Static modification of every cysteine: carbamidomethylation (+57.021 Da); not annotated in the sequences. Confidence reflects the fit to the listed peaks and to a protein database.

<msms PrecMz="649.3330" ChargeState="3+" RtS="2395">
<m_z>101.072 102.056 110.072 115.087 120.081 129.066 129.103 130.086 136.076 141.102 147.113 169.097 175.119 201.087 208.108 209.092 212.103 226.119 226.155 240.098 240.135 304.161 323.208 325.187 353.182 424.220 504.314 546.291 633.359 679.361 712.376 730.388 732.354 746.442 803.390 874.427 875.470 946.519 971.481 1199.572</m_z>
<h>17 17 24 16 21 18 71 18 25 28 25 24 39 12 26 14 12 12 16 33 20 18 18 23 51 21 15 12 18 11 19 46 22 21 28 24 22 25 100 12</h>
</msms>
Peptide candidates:
1. QPAPPKQPMPAAGELEER (0.99)
Elemental formula: C84H136N24O27S
Calculated mass: 1944.9727 Da
Error: +2.3 ppm
Intensity explained: 44%
Backbone bonds with an ion: 9 of 17
Protein: Formin-like protein 1 (FMNL1, O95466)
Fragment assignments: 175.119 [y1 +R], 304.161 [y2 +E], 546.291 [y4 +LE], 732.354 [y6 +GE], 803.390 [y7 +A], 874.427 [y8 +A], 971.481 [y9 +P], 1199.572 [y11 +PM], 226.119 [b2 +QP], 208.108 [b2-H2O], 209.092 [b2-NH3], 730.388 [b7-NH3], 101.072 [a1], 240.135 [int. PAA], 323.208 [int. PPK], 679.361 [int. PPKQPM], 102.056 [imm. E]

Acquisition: The sample material stems from Homo sapiens. Digestion: trypsin. Dissociation method: HCD.